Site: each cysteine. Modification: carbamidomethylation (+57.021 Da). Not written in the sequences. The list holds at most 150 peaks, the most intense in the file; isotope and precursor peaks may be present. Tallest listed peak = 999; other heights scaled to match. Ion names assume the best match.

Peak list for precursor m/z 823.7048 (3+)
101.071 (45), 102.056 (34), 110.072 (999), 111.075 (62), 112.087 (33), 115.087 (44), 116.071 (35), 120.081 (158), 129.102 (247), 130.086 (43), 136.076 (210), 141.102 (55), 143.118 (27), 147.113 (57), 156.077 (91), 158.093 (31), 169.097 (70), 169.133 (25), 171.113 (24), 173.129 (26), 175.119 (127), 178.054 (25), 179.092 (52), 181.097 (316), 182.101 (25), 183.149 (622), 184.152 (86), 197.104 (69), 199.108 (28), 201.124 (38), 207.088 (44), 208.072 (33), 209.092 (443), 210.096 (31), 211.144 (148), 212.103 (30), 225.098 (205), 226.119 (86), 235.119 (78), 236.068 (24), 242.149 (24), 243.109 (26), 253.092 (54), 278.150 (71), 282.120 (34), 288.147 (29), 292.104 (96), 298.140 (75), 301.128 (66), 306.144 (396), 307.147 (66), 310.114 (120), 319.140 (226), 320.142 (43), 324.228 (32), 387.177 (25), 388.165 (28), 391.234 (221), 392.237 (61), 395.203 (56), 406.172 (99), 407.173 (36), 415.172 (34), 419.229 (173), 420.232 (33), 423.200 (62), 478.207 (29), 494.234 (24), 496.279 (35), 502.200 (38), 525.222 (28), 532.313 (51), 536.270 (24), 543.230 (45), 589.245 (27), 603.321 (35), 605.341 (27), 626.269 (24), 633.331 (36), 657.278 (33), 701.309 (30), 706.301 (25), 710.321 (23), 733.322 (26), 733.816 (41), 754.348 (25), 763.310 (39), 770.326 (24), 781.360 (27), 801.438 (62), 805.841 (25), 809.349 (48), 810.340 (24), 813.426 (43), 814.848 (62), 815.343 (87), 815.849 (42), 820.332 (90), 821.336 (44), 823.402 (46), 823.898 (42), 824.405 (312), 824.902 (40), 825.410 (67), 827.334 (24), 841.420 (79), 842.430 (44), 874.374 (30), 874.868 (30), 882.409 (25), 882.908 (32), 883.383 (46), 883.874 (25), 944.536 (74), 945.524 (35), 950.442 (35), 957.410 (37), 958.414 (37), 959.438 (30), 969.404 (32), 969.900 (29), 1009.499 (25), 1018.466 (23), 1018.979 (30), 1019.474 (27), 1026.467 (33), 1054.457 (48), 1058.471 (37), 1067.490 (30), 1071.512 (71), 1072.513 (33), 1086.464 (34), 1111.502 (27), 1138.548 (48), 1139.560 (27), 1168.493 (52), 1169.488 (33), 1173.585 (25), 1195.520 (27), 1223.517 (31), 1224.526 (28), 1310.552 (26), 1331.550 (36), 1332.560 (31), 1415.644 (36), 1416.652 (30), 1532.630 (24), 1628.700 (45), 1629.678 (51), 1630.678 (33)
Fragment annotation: Imm-Q = 101.071; Imm-E = 102.056; Imm-H = 110.072; Imm-H M+1 = 111.075; Imm-Y = 136.076; int. PA-CO = 141.102; int. LG-CO = 143.118; int. PA = 169.097; int. LG = 171.113; a2 = 181.097; a2 M+1 = 182.101; int. PL-CO = 183.149; int. PL-CO M+1 = 184.152; int. HS-CO = 197.104; int. HS-H2O = 207.088; b2 = 209.092; b2 M+1 = 210.096; int. PL = 211.144; int. GGP = 212.103; int. HS = 225.098; int. HP = 235.119; int. DH = 253.092; a3 = 278.150; int. PAE = 298.140; y2-H2O = 301.128; b3 = 306.144; b3 M+1 = 307.147; int. GDH = 310.114; y2 = 319.140; y2 M+1 = 320.142; int. PLL = 324.228; y3-H2O = 388.165; a4 = 391.234; a4 M+1 = 392.237; y3 = 406.172; y3 M+1 = 407.173; int. HGGY = 415.172; b4 = 419.229; b4 M+1 = 420.232; int. LGDH = 423.200; int. PLLGD = 496.279; y4-H2O = 525.222; b5 = 532.313; y4 = 543.230; int. PLLGDH = 633.331; y12-H2O++ = 657.278; y5 = 706.301; y21+++ = 754.348; y6 = 763.310; y15-H2O++ = 805.841; a8 = 813.426; y15++ = 814.848; y15++ M+1 = 815.343; y15++ M+2 = 815.849; y7 = 820.332; y7 M+1 = 821.336; b8 = 841.420; b8 M+1 = 842.430; y16-H2O++ = 874.374; y16-H2O++ M+1 = 874.868; b18++ = 882.409; b18++ M+1 = 882.908; y16++ = 883.383; y18++ = 969.404; y18++ M+1 = 969.900; b10 = 1009.499; y9 = 1054.457; b11 = 1138.548; b11 M+1 = 1139.560; y11 = 1168.493; y11 M+1 = 1169.488; y12 = 1331.550; y12 M+1 = 1332.560; b14 = 1415.644; b14 M+1 = 1416.652; y15 = 1628.700
Assignment: (-17.03)-QPPLLGDHPAEYGGPHGGYHSHY - 0.99
Molecular formula: C113H149N31O33
Precursor error: -0.3 ppm
Observed mass: 2468.093 Da
Residues whose order the peaks leave open: Q1-P2, G6-D7, P9-A10, P15-H16, H22-Y23

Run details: The sample analysed here came from Homo sapiens. Sample conditions: material: peripheral blood mononuclear cells; treatment: untreated control; extract: nuclear proteins; method: Q Exactive LC-MS/MS. The data were collected using HCD fragmentation.